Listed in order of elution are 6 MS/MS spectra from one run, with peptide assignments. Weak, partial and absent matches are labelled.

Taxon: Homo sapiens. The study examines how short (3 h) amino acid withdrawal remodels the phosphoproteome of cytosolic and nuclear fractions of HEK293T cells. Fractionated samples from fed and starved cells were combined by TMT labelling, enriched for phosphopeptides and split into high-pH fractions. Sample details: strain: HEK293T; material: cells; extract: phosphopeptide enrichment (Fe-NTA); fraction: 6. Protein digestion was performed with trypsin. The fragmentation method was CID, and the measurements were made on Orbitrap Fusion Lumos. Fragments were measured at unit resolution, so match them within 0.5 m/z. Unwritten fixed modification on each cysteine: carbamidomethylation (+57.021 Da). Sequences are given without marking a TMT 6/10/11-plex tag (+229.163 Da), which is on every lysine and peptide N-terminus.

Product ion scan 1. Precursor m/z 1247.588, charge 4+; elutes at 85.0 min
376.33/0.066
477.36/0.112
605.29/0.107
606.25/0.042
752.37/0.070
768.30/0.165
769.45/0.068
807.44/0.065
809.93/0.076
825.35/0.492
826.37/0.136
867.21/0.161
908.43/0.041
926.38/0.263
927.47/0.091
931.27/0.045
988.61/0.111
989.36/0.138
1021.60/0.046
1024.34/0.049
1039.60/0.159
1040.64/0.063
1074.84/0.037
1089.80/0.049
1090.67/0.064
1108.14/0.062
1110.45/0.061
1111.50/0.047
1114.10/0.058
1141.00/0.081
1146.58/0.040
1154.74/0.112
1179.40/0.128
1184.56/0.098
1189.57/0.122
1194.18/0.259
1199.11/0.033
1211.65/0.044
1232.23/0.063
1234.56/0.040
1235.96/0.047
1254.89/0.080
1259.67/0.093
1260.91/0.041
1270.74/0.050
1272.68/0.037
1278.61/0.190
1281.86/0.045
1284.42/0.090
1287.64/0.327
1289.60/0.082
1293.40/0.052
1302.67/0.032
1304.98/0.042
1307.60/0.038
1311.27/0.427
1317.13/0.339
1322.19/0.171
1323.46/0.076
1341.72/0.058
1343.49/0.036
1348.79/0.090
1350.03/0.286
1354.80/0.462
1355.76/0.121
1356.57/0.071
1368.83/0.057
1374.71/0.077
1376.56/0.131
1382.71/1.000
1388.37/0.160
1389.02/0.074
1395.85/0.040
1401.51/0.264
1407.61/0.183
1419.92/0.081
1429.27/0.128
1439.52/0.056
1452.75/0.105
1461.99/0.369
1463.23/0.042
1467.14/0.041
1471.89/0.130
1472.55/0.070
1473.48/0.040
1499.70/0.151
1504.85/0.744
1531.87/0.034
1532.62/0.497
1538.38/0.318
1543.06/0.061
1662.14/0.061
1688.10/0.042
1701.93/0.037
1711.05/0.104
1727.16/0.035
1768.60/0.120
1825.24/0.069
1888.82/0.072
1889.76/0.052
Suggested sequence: KKGELMENDQDAMEYS[Phospho]S[Phospho]EEEEVDLQTALTGYQTK via the M+1 peak (tentative, 50%); alternatively KKGELMEN[Deamidated]DQDAMEYS[Phospho]S[Phospho]EEEEVDLQTALTGYQTK (speculative, 30%); alternatively KKGELMENDQDAMEY[Phospho]S[Phospho]SEEEEVDLQTALTGYQTK via the M+1 peak (speculative, 5%); alternatively KKGELMENDQDAMEY[Phospho]SS[Phospho]EEEEVDLQTALTGYQTK via the M+1 peak (speculative, 5%)
Source protein: Probable ATP-dependent RNA helicase DDX46 (DDX46, Q7L014)
Ions assigned, assuming the first: y5 at 825.35; y6 at 926.38; y4 at 768.30; b9²⁺ at 867.21; y7 at 1039.60; y5 iso1 at 826.37; y2 at 477.36; b11²⁺ at 988.61; y3 at 605.29; y11 at 1452.75; y6 iso1 at 927.47; b6 at 1374.71; b7²⁺ at 752.37; y4 iso1 at 769.45; y1 at 376.33; y5-H2O at 807.44; y7 iso1 at 1040.64; y8 at 1110.45; y8 iso1 at 1111.50; y9 at 1211.65; y6-H2O at 908.43

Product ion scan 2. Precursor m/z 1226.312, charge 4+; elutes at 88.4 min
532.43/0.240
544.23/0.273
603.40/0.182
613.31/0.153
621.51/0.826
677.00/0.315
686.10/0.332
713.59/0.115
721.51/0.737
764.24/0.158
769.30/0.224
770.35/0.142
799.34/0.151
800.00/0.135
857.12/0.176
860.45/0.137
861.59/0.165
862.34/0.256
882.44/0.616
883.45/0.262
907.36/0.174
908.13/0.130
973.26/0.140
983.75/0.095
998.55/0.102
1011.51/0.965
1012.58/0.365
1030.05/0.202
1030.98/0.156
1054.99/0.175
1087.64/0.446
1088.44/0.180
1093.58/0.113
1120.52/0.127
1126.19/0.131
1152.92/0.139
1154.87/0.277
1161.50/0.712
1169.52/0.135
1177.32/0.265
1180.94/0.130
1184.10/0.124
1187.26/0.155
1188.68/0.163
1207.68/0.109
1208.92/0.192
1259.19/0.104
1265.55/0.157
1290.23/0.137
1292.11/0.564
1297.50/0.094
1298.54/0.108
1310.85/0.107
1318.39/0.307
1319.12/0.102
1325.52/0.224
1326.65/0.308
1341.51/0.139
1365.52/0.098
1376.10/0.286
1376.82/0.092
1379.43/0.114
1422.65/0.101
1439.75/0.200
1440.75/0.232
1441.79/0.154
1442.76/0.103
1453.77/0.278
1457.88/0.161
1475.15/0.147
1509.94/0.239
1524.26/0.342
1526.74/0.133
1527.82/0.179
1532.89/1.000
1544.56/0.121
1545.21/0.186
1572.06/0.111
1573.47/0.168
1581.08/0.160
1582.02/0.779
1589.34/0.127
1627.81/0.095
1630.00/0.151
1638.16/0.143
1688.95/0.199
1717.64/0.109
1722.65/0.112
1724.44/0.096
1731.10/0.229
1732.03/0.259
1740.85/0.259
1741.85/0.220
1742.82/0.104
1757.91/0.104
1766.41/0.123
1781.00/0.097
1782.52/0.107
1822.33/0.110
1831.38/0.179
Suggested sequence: LSNPQIEWQNSTIDS[Phospho]EDGEQFDNMTDGVAEPM[Oxidation]HGSLAGVK via the M+1 peak (speculative, 30%); alternatively LSNPQIEWQNSTIDS[Phospho]EDGEQ[Deamidated]FDNMTDGVAEPM[Oxidation]HGSLAGVK (speculative, 25%); alternatively LSNPQIEWQNSTIDS[Phospho]EDGEQFDN[Deamidated]MTDGVAEPM[Oxidation]HGSLAGVK (speculative, 20%); alternatively LSNPQIEWQN[Deamidated]STIDS[Phospho]EDGEQFDNMTDGVAEPM[Oxidation]HGSLAGVK (speculative, 5%)
Either deamidation, or the instrument picked a heavier isotope.
Source protein: Activity-dependent neuroprotector homeobox protein (ADNP, Q9H2P0)
Ions assigned, assuming the first: b7 at 1011.51; y10²⁺ at 621.51; y12²⁺ at 721.51; y20²⁺ at 1161.50; b6 at 882.44; y19²⁺ at 1087.64; b7 iso1 at 1012.58; y11²⁺ at 686.10; y23²⁺ at 1318.39; y24²⁺ at 1376.10; b3 at 544.23; b6 iso1 at 883.45; b13 at 1740.85; y3 at 532.43; b5 at 769.30; b13 iso1 at 1741.85; b10 at 1439.75; y4 at 603.40; y15²⁺ at 857.12; y27²⁺ at 1581.08; a4 at 613.31; y14²⁺ at 799.34; y28²⁺ at 1638.16; b5 iso1 at 770.35; y7 at 860.45; b11 at 1526.74; b29²⁺ at 1766.41; b24²⁺ at 1544.56; b12 at 1627.81

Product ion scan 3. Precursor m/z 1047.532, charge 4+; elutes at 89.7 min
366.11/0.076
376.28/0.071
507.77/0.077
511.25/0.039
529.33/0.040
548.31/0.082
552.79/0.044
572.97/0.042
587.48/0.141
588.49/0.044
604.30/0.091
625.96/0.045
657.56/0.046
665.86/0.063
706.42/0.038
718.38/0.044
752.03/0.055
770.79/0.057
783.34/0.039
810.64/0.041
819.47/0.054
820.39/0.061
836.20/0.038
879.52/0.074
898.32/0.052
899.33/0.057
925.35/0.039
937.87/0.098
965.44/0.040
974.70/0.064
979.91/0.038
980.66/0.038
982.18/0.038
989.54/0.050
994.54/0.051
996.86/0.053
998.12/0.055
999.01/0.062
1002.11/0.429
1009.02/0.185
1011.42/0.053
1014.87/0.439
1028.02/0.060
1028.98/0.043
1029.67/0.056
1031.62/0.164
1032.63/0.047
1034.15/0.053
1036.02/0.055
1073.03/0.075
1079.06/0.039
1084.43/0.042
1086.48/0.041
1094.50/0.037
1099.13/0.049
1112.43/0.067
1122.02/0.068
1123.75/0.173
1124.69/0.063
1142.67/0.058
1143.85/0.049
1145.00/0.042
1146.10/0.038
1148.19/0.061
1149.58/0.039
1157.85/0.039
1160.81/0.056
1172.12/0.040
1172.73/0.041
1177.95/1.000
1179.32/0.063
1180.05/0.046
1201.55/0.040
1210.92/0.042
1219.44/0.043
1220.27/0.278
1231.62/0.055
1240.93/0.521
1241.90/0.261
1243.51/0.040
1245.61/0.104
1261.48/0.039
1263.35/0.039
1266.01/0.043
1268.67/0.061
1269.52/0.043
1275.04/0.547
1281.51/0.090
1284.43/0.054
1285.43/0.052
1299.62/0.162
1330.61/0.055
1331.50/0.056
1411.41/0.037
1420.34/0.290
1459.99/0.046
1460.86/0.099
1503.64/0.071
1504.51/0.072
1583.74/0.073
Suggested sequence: LVS[Phospho]PPASAAASSPSSSPSPQPVSELDLSSEPQQLTAK via the M+1 peak (speculative, 20%); alternatively LVSPPASAAASSPSSS[Phospho]PSPQPVSELDLSSEPQQLTAK via the M+1 peak (speculative, 15%); alternatively LVSPPASAAASSPSSSPS[Phospho]PQPVSELDLSSEPQQLTAK via the M+1 peak (speculative, 15%); alternatively LVSPPAS[Phospho]AAASSPSSSPSPQPVSELDLSSEPQQLTAK via the M+1 peak (speculative, 10%)
The fragments leave the site open.
Ions assigned, assuming the first: y22-H2O²⁺ at 1275.04; y21²⁺ at 1240.93; y7 at 1014.87; y10-H2O at 1299.62; y3 at 548.31; y1 at 376.28; b12-H2O iso1 at 1331.50; b12-H2O at 1330.61; b3-H3PO4 at 511.25; b4 at 706.42

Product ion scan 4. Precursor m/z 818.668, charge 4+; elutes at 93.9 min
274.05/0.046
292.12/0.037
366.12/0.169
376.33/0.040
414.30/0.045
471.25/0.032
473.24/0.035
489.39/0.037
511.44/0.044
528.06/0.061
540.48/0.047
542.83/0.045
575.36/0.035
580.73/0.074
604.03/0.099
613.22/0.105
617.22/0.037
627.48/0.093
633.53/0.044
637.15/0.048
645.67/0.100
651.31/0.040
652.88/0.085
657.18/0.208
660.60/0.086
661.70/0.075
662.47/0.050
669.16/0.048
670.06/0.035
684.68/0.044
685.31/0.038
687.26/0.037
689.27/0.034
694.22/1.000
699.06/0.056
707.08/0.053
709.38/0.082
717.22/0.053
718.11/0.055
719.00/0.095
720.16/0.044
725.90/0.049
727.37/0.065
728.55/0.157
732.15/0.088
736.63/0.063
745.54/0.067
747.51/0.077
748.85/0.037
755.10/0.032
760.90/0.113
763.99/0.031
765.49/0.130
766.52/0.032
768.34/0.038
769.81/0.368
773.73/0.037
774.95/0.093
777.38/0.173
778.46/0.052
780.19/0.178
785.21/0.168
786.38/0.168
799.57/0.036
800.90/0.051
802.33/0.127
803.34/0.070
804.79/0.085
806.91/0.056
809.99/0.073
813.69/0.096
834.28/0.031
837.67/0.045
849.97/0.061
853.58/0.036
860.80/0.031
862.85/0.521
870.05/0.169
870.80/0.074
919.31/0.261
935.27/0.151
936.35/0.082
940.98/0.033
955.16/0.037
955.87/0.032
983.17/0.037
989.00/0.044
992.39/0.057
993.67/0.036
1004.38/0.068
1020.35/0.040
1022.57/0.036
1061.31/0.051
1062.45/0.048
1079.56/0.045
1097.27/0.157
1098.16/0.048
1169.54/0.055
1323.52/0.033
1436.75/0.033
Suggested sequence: AIGSS[Phospho]PLGSGEGLLGLS[Phospho]PGPN[Deamidated]GHSHLLK (good, 90%)
Chemical formula: C132[13C]8H231N35[15N]2O48P2
Theoretical neutral mass: 3270.6457 Da
Source protein: Ribonucleoprotein PTB-binding 1 (RAVER1, Q8IY67)
Ions assigned: y11²⁺ at 694.22; y14²⁺ at 862.85; y15²⁺ at 919.31; y12²⁺ at 777.38; y15-H3PO4²⁺ at 870.05; y13-H3PO4²⁺ or y22-H3PO4³⁺ at 785.21; y12-H3PO4²⁺ at 728.55; y19²⁺ at 1097.27; b7 or b17-NH3²⁺ at 935.27; y20³⁺ at 760.90; y15³⁺ at 613.22; y10²⁺ at 645.67; y14-H3PO4²⁺ at 813.69; b14²⁺ at 774.95; b5-H3PO4 at 627.48; y19³⁺ at 732.15; b9 at 1079.56; b2 at 414.30; y1 at 376.33; y17-H3PO4²⁺ at 955.16; y2 at 489.39

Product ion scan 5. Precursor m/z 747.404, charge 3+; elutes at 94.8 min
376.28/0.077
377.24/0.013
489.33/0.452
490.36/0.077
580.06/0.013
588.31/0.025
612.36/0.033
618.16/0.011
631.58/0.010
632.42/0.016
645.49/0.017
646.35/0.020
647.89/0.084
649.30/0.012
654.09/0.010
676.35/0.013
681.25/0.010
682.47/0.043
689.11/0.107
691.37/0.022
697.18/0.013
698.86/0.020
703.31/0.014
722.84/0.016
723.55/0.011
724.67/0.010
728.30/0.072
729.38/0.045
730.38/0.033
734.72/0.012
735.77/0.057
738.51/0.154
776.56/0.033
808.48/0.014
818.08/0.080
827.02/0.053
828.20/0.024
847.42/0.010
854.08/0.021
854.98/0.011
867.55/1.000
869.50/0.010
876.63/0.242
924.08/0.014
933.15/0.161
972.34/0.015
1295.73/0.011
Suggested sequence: DMGLVT[Phospho]PEAASLGTVIK (good, 85%)
Chemical formula: C90[13C]8H169N20[15N]2O32PS
Theoretical neutral mass: 2239.1941 Da
Source protein: Cyclin-dependent kinase 12 (CDK12, Q9NYV4)
Ions assigned: b15-H2O²⁺ at 867.55; y2 at 489.33; b15²⁺ at 876.63; b16²⁺ at 933.15; b10²⁺ at 647.89; b14-H2O²⁺ at 818.08; y1 at 376.28; y2 iso1 at 490.36; b14²⁺ at 827.02; b11-H2O²⁺ at 682.47; b9²⁺ at 612.36; b13²⁺ at 776.56; y3 at 588.31; b11²⁺ at 691.37; b4 at 646.35; y1 iso1 at 377.24

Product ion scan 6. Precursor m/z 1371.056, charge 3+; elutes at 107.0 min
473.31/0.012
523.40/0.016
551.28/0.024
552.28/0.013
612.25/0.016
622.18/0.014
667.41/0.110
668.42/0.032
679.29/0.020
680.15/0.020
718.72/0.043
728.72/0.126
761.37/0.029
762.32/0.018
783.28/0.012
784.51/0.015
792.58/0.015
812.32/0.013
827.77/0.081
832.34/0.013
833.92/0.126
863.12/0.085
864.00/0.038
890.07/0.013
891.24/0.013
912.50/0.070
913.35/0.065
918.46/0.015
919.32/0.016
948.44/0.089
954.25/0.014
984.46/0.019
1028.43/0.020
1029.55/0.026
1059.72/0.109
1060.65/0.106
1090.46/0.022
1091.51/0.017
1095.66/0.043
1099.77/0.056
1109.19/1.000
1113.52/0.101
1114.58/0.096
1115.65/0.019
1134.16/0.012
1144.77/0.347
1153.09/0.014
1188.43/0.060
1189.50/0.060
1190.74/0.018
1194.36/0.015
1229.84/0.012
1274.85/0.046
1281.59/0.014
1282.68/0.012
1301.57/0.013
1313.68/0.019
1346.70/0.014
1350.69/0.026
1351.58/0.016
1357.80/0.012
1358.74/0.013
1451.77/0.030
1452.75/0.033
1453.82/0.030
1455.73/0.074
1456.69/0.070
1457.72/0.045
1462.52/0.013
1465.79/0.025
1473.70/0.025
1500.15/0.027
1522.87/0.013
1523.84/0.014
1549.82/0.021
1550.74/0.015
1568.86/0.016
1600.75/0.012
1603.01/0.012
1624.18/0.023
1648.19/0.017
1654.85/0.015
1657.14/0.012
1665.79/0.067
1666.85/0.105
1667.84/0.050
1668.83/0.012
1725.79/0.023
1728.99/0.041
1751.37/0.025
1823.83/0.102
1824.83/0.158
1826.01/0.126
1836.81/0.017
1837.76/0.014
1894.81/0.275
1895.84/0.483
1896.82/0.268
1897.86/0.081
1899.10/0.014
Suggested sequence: TVLGPDTAEPATAEAAVAPPDAGLPLPGLPAEGS[Phospho]PPPK via the M+1 peak (firm, 99%)
Chemical formula: C176[13C]8H296N41[15N]2O60P
Theoretical neutral mass: 4109.1379 Da
Source protein: A-kinase anchor protein 1, mitochondrial (AKAP1, Q92667)
Ions assigned: b18 at 1894.81; y12²⁺ at 728.72; y4 at 667.41; y20-H3PO4²⁺ or y19²⁺ at 1059.72; b17 at 1823.83; b9 at 1113.52; b16²⁺ at 863.12; y12 at 1455.73; y12 iso1 at 1456.69; y14 at 1665.79; y9 at 1188.43; b29-H2O²⁺ at 1452.75; y4 iso1 at 668.42; y9-H3PO4 at 1090.46